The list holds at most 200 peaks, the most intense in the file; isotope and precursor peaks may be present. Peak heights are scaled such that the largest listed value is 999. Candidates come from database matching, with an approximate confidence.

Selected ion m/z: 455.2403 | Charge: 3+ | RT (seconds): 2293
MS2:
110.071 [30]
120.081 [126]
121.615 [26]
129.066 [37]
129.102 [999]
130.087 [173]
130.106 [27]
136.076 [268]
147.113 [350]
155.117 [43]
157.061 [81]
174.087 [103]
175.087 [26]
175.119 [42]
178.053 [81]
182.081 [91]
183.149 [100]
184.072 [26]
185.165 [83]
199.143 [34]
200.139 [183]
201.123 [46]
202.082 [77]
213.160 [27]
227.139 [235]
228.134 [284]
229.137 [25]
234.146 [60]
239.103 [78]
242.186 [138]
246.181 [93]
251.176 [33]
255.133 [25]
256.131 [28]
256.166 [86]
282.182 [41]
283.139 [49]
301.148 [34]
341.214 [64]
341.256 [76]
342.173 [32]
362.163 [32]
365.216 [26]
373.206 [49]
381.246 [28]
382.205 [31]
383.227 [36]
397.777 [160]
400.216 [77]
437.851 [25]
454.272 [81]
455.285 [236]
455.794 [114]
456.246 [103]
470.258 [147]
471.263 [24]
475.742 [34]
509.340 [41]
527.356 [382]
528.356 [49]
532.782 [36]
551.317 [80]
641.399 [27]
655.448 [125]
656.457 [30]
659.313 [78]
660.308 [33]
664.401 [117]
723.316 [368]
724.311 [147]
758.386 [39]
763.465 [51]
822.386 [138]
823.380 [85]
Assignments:
147.113 → y1
234.146 → y2
723.316 → y6
362.163 → y6²⁺
822.386 → y7
475.742 → y8²⁺
202.082 → b2
301.148 → b3
641.399 → b6
129.102 → y1-H2O
130.087 → y1-NH3
659.313 → y6-CH4SO
758.386 → y7-CH4SO
184.072 → b2-H2O
283.139 → b3-H2O
174.087 → a2
341.256 → int. VIK
130.106 → y1-H2O M+1
Ranking:
1. NSVIKVPM(+15.99)MNSK (confidence 35%)
2. NSVIKVPMM(+15.99)NSK (confidence 35%)
3. anything else (confidence 30%)
The doubt is over which residue is modified.

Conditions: Sample: Homo sapiens. Recorded for this sample: material: depleted plasma; treatment: adalimumab; clinical group: axial spondyloarthritis, non-responder. The proteins underwent trypsin digestion. The instrument in this experiment was Q Exactive HF.